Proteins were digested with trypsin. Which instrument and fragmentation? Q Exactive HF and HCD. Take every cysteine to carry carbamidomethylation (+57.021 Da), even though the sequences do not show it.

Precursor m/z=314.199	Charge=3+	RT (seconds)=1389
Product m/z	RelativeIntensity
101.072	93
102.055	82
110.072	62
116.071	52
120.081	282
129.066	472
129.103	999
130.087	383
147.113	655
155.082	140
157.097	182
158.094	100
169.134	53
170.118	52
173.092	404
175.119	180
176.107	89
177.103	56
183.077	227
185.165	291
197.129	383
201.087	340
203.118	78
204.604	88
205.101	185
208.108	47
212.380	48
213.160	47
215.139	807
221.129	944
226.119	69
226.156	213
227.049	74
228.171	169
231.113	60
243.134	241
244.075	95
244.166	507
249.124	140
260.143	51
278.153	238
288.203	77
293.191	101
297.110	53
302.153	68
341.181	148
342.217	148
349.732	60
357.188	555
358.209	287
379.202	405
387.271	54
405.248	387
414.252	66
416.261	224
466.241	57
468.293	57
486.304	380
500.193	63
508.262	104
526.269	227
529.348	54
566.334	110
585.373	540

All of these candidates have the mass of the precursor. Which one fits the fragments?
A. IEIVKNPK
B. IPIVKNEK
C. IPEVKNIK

The answer is IEIVKNPK, option A.

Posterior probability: 99%
Assigned peaks:
147.113,y1 +K
244.166,y2 +P
358.209,y3 +N
486.304,y4 +K
585.373,y5 +V
293.191,y5++
349.732,y6++ +I
414.252,y7++ +E
243.134,b2 +IE
129.103,y1-H2O
130.087,y1-NH3
226.156,y2-H2O
341.181,y3-NH3
468.293,y4-H2O
405.248,y7-H2O++
215.139,a2
342.217,internal VKN
102.055,imm(E)